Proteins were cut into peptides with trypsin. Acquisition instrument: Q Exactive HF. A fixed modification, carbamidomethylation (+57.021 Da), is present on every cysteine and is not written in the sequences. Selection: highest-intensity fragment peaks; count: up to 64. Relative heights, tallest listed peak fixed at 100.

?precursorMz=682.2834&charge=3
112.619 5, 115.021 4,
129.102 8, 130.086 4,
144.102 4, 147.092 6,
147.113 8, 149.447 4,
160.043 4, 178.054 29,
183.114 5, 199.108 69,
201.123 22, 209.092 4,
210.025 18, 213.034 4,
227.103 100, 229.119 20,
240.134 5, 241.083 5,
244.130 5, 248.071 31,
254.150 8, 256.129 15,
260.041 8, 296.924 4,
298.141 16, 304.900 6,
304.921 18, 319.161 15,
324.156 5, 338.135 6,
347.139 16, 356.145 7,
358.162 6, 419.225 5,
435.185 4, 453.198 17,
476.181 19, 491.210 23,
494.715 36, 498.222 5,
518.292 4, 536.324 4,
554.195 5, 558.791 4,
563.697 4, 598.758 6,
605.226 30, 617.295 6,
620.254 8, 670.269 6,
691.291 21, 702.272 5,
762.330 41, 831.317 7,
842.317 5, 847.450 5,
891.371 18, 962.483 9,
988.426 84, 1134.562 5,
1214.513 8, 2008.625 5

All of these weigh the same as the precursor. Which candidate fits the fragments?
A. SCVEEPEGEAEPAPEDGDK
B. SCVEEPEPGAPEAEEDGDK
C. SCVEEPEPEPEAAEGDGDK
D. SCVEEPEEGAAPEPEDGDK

Select C (SCVEEPEPEPEAAEGDGDK). Matched b and y fragment ions: 9 for A, 9 for B, 16 for C and 9 for D.

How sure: 99%
Identified fragments: internal EP = 227.103; y10 = 988.426; internal EP-28 = 199.108; y8 = 762.330; y10^2 = 494.715; b2 = 248.071; b5 = 605.226; y5 = 491.210; internal VE-28 = 201.123; y7 = 691.291; internal VE = 229.119; b4 = 476.181; y9 = 891.371; internal EPEP = 453.198; internal PEA = 298.141; b3 = 347.139; y3 = 319.161; y1-18 = 129.102; y6 = 620.254; y1 = 147.113; y12 = 1214.513; b7 = 831.317; internal EEP = 356.145; internal EEP-18 = 338.135; internal VEE = 358.162; y12-18^2 = 598.758; internal PEP = 324.156; b6 = 702.272; internal PEAAE = 498.222; y2-18 = 244.130; internal EP-18 = 209.092; y1-17 = 130.086